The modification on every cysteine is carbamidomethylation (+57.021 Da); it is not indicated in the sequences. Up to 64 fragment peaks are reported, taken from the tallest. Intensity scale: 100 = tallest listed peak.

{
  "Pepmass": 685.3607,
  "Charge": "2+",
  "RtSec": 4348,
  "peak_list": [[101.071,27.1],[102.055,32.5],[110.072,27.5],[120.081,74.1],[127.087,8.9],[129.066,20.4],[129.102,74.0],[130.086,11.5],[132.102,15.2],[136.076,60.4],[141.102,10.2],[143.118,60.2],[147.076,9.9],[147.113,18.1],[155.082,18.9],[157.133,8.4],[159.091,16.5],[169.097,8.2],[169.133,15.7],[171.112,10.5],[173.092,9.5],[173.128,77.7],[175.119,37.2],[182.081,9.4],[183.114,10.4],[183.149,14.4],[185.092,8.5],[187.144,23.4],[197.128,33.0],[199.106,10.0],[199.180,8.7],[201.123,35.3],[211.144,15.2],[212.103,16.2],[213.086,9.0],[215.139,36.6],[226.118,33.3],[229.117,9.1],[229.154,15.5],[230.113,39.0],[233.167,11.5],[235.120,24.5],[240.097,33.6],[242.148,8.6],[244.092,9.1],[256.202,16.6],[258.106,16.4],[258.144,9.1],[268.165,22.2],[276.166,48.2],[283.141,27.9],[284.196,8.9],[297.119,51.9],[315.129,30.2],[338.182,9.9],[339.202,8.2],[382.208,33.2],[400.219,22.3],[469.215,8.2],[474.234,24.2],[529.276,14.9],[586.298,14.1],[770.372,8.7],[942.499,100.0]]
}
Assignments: 101.07 is imm Q; 102.06 is a1+; 175.12 is y1+; 230.11 is a2+; 240.10 is b2-H2O+; 258.11 is b2+; 268.17 is GIP internal; 276.17 is y2+; 297.12 is b3-H2O+; 315.13 is b3+; 529.28 is y5-H2O+; 942.50 is y9+
Shortlist:
- EQGIPGLQGVDTR (probable)
Calculated mass: 1368.6997 Da
Share of listed intensity explained: 29%
Cleavages seen: 5 of 12
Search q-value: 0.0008
Taxon: Danio rerio
Observed mass: 1368.707 Da

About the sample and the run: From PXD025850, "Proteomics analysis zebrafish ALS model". The sample derives from Danio rerio. The sample: material: whole larvae; time: 6 days post fertilization. The protease used was trypsin. The data come from Q Exactive.